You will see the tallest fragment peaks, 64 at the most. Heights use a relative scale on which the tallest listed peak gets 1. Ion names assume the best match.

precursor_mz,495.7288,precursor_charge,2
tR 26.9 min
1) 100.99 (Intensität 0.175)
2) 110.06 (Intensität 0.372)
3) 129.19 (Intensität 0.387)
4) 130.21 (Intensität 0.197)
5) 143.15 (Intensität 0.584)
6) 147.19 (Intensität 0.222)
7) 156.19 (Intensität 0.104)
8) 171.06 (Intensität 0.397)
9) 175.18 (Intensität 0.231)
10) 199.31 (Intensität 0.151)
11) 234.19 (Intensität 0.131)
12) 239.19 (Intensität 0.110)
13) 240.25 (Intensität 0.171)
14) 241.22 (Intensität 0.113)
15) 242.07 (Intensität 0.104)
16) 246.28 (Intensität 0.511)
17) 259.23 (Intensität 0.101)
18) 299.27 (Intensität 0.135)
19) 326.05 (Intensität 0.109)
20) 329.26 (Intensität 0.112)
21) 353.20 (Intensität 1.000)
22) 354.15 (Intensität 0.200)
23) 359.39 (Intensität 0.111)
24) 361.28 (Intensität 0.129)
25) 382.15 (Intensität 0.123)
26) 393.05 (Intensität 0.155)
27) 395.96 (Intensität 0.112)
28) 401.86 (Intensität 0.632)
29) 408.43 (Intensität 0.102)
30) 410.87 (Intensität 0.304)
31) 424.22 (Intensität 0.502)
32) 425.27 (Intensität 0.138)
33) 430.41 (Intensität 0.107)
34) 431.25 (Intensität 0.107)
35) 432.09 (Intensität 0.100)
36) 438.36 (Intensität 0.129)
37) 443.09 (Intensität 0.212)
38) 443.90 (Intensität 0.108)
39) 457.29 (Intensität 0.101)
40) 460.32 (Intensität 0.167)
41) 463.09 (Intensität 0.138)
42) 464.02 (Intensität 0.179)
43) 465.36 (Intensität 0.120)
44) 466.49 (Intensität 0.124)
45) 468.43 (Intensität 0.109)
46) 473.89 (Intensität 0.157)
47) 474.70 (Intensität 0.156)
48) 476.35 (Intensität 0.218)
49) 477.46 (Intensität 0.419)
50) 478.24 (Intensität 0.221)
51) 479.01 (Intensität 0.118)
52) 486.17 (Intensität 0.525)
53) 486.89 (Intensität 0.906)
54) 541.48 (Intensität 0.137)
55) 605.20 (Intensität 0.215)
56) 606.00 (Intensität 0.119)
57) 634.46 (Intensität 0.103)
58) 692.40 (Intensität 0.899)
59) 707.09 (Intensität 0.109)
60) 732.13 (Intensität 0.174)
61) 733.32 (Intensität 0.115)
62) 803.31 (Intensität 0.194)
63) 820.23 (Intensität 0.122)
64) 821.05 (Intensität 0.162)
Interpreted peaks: 143.15 a2, 171.06 b2, 175.18 y1, 246.28 y2, 299.27 b3, 361.28 y3, 410.87 y7²⁺, 460.32 y8²⁺, 476.35 y4, 486.89 prec-H2O²⁺, 605.20 y5, 692.40 y6, 820.23 y7
Likeliest peptide: AVQSEDDAR
ID confidence: near certain
Modifications: none
Matched intensity: 33%
Bonds covered: 8 of 8
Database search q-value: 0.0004
Taxon: Mus musculus
Order not shown by the fragments: none

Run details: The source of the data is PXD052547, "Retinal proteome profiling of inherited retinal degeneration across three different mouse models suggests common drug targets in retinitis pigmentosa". The sample is from Mus musculus. The sample: material: retina; genotype: RhoP23H/WT heterozygous; health: retinitis pigmentosa model (autosomal dominant). Protein digestion was performed with trypsin. Run on Orbitrap Fusion Lumos, fragmented with HCD. Fragment tolerance: 0.5 m/z.